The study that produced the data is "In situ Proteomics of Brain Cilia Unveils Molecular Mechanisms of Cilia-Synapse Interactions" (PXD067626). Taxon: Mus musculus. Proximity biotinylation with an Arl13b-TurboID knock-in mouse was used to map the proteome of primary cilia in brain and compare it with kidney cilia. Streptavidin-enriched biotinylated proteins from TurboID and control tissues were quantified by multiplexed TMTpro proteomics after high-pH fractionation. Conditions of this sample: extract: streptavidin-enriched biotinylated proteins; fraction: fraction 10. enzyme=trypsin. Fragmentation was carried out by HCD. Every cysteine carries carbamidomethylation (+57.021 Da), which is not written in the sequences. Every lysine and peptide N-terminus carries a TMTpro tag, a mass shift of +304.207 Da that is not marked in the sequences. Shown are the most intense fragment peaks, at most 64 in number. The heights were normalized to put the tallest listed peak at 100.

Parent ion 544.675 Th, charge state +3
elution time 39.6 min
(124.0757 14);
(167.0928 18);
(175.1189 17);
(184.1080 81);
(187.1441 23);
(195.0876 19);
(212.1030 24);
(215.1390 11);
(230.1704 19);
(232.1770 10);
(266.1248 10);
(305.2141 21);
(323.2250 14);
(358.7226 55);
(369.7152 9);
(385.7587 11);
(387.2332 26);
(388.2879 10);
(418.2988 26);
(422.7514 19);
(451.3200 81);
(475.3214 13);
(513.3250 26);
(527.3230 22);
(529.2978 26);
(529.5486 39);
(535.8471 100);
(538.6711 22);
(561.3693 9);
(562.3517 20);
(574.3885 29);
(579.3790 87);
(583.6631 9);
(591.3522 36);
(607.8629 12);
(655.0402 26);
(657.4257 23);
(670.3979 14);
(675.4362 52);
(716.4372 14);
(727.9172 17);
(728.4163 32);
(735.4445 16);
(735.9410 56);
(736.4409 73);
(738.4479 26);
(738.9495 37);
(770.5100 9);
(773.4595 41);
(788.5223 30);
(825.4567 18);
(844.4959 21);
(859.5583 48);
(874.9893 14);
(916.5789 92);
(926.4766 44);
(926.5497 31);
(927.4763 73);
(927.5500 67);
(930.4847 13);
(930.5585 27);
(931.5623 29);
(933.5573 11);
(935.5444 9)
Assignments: 167.0928 (GH-CO internal), 187.1441 (TL-CO internal), 195.0876 (GH internal), 215.1390 (TL internal), 266.1248 (HQ internal), 305.2141 (intact tag), 358.7226 (y3++), 387.2332 (y4++), 418.2988 (b1), 422.7514 (y5++), 451.3200 (y1), 475.3214 (b2), 527.3230 (b8++), 538.6711 (precursor-H2O+++), 561.3693 (y2-H2O), 562.3517 (y2-NH3), 574.3885 (b3), 579.3790 (y2), 591.3522 (b9++), 607.8629 (y9++), 657.4257 (b4-H2O), 675.4362 (b4), 716.4372 (y3), 770.5100 (b5-H2O), 773.4595 (y4), 788.5223 (b5), 844.4959 (y5), 859.5583 (b6), 916.5789 (b7)
Candidate: IGVTLAGHQK - 0.99
Theoretical neutral mass: 1631.0016 Da; Intensity explained: 46%; Cleavages seen: 9 of 9; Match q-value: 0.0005; Precursor neutral mass: 1631.003 Da; Order taken from the database: none